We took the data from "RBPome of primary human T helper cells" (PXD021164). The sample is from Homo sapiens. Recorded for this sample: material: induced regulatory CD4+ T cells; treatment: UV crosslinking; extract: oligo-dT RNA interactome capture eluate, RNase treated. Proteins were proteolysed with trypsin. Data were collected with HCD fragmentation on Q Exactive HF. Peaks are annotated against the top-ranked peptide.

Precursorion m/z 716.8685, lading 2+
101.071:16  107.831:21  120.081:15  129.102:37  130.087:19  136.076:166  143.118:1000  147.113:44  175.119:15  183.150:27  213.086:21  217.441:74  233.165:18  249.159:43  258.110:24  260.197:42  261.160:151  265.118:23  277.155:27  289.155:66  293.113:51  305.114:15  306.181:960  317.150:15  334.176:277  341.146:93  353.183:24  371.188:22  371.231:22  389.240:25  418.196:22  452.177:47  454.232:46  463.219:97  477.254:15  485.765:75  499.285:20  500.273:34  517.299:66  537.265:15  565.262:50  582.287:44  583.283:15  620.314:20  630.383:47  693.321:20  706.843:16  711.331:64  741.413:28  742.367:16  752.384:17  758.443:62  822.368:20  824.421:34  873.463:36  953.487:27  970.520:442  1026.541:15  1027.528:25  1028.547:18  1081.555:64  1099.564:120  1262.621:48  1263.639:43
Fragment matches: y1 at 147.113; y2 at 260.197; y3 at 389.240; y4 at 517.299; y5 at 630.383; y6 at 758.443; y7 at 873.463; y8 at 970.520; y8 2+ at 485.765; y9 at 1099.564; y10 at 1262.621; b2 at 334.176; b3 at 463.219; y1-H2O at 129.102; y1-NH3 at 130.087; y3-H2O at 371.231; y4-H2O at 499.285; y4-NH3 at 500.273; y6-NH3 at 741.413; y8-NH3 at 953.487; y8-NH3 2+ at 477.254; y9-H2O at 1081.555; a1 at 143.118; a2 at 306.181; int. PD at 213.086; int. QE at 258.110; int. YE-CO at 265.118; int. YE at 293.113; int. PDQ at 341.146; int. PDQL at 454.232; int. PDQLQ at 582.287; int. PDQLQE at 711.331; immonium Q at 101.071; immonium Y at 136.076
Best match: (cam)-LYEPDQLQELK (high)
PTMs: carbamidomethylation on the N-terminus
Elemental formula: C64H101N15O22
Cleavages seen: 10 of 10
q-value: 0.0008
Source protein: Constitutive coactivator of PPAR-gamma-like protein 1 (FAM120A, Q9NZB2)
Protein's organism: Homo sapiens
Precursor neutral mass: 1431.722 Da
Order not fixed by the main ion series: none